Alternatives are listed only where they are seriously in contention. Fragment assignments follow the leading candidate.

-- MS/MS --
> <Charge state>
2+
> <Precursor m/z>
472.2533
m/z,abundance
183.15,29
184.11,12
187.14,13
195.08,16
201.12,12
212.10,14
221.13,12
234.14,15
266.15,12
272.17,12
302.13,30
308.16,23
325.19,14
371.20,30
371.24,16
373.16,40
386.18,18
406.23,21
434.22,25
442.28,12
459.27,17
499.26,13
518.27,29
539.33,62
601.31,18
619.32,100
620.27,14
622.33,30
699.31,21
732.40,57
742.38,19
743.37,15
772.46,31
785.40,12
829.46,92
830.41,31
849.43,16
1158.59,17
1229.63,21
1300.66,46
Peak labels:
y2	234.14
y3	371.20
y4	518.27
y5	619.32
y6	732.40
y7	829.46
b2	212.10
b3	325.19
y5-18	601.31
y7-18^2	406.23
b2-17	195.08
b3-17	308.16
a2	184.11
int TFH	386.18
int PLTF	459.27
int LTFH	499.26
Assignment: NPLTFHSK
Posterior probability: 99%
PTMs: none
Monoisotopic mass: 942.4923 Da
Matched intensity: 47%
Cleavages seen: 6 of 7
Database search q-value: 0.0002
Protein: U3 small nucleolar RNA-associated protein 4 (UTP4, Q06679)
Species: Saccharomyces cerevisiae
Neutral mass: 942.492 Da

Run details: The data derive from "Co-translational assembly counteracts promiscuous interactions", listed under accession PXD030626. This one is from Saccharomyces cerevisiae. Experimental condition: material: affinity pull-down eluate. Enzyme used for proteolysis: trypsin. Measurements were performed with Orbitrap Fusion Lumos as the instrument. Multiply charged fragments may be listed at their singly charged m/z, since the data were charge-deconvoluted.